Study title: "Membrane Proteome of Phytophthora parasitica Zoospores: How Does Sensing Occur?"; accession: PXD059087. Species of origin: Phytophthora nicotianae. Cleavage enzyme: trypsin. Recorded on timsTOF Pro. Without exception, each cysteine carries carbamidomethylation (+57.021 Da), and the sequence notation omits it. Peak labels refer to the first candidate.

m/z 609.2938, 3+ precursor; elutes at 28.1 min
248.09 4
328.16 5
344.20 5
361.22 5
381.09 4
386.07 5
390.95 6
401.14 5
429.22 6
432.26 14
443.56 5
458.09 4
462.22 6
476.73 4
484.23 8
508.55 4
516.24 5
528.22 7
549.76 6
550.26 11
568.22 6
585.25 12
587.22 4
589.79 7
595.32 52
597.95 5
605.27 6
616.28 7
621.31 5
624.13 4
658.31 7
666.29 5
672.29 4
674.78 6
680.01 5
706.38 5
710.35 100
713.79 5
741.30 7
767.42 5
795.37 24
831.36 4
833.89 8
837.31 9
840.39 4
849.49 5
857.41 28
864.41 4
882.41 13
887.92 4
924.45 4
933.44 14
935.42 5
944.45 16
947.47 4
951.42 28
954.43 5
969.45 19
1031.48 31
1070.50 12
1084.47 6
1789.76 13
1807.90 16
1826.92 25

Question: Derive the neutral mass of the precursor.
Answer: 1824.860 Da, the result of (m/z minus 1.00728) times 3.

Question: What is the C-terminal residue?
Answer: That is arginine (R).

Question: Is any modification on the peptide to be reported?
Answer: The answer is no.

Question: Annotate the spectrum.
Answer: y3 361.22; y4 432.26; y5 595.32; y6 710.35; y7 857.41; y7++ 429.22; y8 944.45; y9 1031.48; y9++ 516.24; y11++ 621.31; b4 528.22; b5 585.25; b7 795.37; b8 882.41; b9 969.45; b11++ 616.28; y3-NH3 344.20; y7-NH3 840.39; b5-NH3 568.22; b8-H2O 864.41; b9-H2O 951.42; b10-H2O++ 549.76; b10-NH3++ 550.26

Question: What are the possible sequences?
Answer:
* FDHQGPLSSFDYASVR	0.99